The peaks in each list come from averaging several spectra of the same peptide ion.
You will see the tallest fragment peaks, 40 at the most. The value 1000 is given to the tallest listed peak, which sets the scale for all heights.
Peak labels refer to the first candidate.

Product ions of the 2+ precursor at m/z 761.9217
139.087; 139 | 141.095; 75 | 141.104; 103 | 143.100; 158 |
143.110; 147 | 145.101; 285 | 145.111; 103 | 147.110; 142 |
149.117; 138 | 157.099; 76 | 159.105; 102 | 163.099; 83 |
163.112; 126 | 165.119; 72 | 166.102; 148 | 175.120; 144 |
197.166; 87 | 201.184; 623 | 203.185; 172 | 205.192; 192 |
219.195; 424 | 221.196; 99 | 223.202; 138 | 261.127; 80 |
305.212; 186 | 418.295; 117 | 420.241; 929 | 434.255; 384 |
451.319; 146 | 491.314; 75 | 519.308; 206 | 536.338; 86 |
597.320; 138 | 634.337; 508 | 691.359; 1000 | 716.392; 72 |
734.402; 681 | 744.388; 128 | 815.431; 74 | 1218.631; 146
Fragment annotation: 305.212: intact tag, 434.255: b1, 451.319: y1, 597.320: b2, 716.392: a3, 744.388: b3, 815.431: b4
Sequence: (itraq8)-EYFAEQK(itraq8)
Match probability: 90%
Monoisotopic mass: 1521.8289 Da
Organism: Escherichia coli

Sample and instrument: Origin (species): Escherichia coli. The fragments were produced by HCD.